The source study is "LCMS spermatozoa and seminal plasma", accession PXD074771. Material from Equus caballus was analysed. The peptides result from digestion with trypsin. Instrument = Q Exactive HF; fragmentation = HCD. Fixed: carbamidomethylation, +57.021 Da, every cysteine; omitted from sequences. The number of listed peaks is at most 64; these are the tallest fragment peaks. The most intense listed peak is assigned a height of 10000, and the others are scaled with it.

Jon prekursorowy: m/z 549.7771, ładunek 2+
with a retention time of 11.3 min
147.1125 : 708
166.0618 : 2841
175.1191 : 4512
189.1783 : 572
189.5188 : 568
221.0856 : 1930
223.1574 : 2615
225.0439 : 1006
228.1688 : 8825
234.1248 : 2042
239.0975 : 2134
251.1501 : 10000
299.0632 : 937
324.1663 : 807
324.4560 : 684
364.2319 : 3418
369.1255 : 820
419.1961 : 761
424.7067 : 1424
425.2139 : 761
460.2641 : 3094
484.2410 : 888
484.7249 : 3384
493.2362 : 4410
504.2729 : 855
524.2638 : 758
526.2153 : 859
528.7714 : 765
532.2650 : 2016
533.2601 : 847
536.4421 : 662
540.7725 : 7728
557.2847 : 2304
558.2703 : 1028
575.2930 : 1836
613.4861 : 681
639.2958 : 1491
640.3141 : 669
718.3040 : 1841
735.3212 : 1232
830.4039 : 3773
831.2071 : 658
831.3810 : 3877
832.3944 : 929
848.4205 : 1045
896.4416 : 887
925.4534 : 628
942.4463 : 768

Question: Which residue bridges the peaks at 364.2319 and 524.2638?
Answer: A gap of 160.0319 fits cysteine (C) with carbamidomethylation, residue mass 160.0306.

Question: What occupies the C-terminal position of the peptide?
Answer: Arginine, R.

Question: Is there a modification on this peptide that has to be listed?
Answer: Yes, the peptide carries deamidation on N5.

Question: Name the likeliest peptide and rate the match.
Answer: LHLCN[Deamidated]RER (prob. 99%)

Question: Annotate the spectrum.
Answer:
| m/z | ion |
|---|---|
| 175.1191 | y1 |
| 460.2641 | y3 |
| 575.2930 | y4 |
| 735.3212 | y5 |
| 424.7067 | y6++ |
| 493.2362 | y7++ |
| 251.1501 | b2 |
| 364.2319 | b3 |
| 524.2638 | b4 |
| 639.2958 | b5 |
| 557.2847 | y4-H2O |
| 558.2703 | y4-NH3 |
| 718.3040 | y5-NH3 |
| 830.4039 | y6-H2O |
| 831.3810 | y6-NH3 |
| 484.7249 | y7-NH3++ |
| 223.1574 | a2 |
| 540.7725 | precursor-H2O++ |